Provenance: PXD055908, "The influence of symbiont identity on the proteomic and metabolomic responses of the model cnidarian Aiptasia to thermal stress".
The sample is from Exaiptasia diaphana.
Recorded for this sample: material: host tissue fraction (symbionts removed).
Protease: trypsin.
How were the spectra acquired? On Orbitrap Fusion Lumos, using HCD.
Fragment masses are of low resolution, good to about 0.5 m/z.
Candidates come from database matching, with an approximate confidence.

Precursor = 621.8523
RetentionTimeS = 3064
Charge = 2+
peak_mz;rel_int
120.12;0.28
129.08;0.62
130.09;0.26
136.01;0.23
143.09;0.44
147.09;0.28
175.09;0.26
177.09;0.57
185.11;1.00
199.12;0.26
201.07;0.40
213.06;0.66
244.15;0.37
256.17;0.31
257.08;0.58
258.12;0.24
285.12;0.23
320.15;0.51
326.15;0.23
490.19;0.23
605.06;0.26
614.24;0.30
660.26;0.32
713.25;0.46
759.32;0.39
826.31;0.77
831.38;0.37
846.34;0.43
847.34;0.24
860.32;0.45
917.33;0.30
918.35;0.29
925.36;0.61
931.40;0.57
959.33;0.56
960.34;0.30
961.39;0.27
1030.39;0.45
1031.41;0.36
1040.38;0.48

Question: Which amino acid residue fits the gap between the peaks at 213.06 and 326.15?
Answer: The step is 113.09; leucine or isoleucine (L/I) has residue mass 113.08 and matches it.

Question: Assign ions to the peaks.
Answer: a2 = 185.11, b2 = 213.06, y1-H2O = 129.08, y10 = 1030.39, y8 = 846.34, y7 = 759.32, y2 = 244.15, y10 isotope = 1031.41, y9 = 917.33, y1 = 147.09, y8 isotope = 847.34, b3 = 326.15

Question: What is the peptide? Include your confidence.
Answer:
  VILASSVDDVPK | 0.99

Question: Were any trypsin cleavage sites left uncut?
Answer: The peptide contains none.

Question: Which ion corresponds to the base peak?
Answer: Assignment for m/z 185.11: a2, i.e. the first 2 residues (VI), charge 1+, minus CO.

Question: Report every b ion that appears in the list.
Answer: b2 and b3.

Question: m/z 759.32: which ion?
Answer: Ion y7 is the peak at m/z 759.32: the last 7 residues (SVDDVPK), charge 1+.